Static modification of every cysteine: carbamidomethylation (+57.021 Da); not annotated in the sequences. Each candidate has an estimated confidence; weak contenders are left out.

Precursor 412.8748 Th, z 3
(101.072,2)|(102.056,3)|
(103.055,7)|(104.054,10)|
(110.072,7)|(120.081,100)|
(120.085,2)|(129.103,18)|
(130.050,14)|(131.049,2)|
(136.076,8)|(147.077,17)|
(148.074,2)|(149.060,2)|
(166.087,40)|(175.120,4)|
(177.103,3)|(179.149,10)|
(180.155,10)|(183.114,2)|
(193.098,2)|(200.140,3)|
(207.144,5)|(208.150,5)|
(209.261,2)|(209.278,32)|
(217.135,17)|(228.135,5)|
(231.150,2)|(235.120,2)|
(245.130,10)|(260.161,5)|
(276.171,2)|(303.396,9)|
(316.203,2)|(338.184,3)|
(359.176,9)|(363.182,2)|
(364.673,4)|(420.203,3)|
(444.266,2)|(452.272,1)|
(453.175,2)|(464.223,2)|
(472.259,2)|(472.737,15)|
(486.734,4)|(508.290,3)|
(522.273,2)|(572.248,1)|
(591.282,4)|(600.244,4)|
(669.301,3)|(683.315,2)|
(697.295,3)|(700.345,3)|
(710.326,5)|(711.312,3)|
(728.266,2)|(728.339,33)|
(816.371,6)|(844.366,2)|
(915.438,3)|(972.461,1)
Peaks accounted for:
166.087 y1 +F
276.171 b2 +KF
591.282 b5 +EAD
728.339 b6 +H
364.673 b6++
972.461 b8 +PF
486.734 b8++
710.326 b6-H2O
711.312 b6-NH3
700.345 a6
217.135 PF-CO internal
235.120 HP internal
245.130 PF internal
453.175 EADH internal
102.056 imm E
110.072 imm H
120.081 imm F
First choice: KFEADHPFVF, 0.99
Modified residues: none; Monoisotopic mass: 1235.5975 Da; Precursor mass error: +4.1 ppm; Bonds covered: 5 of 9; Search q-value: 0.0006; Protein: Serpin, putative (Spn43Ab, Q9U5W8); Species: Drosophila melanogaster; Precursor neutral mass: 1235.603 Da

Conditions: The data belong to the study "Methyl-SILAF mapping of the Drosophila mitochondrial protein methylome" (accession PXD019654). Material from Drosophila melanogaster was analysed. Proteolytic enzyme: trypsin. Fragmentation | HCD.